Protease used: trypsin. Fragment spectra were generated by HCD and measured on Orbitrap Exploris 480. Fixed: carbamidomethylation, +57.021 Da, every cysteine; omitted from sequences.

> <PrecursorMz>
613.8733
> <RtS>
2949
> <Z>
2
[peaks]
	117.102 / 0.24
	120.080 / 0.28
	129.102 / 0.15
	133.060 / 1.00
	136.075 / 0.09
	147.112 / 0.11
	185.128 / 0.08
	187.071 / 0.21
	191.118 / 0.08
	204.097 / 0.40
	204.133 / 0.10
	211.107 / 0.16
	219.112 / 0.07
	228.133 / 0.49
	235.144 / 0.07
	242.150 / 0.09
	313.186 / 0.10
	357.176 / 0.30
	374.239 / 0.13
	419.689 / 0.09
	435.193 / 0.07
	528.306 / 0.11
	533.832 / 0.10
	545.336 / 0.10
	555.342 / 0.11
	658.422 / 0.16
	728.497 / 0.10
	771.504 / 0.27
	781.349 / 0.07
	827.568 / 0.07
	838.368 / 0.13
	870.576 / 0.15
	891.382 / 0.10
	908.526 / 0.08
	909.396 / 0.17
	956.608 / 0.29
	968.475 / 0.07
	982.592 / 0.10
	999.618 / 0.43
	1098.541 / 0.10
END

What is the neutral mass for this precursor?
1225.732 Da, where the mass equals 2 times (m/z − 1.00728).

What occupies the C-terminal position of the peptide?
Lysine, K.

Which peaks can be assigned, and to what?
  129.102 y1-H2O
  147.112 y1
  204.133 y2
  211.107 b2-NH3
  228.133 b2
  357.176 b3
  374.239 y4
  545.336 y5
  658.422 y6
  771.504 y7
  870.576 y8
  982.592 y9-NH3
  999.618 y9

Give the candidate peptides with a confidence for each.
VQEVLLK[Carbamyl]AVGK 90%

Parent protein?
Hypoxia up-regulated protein 1 (HYOU1, Q9Y4L1), residues 392 to 402.

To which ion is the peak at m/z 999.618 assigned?
The peak at m/z 999.618 comes from y9, that is, the last 9 residues (EVLLKAVGK), charge 1+.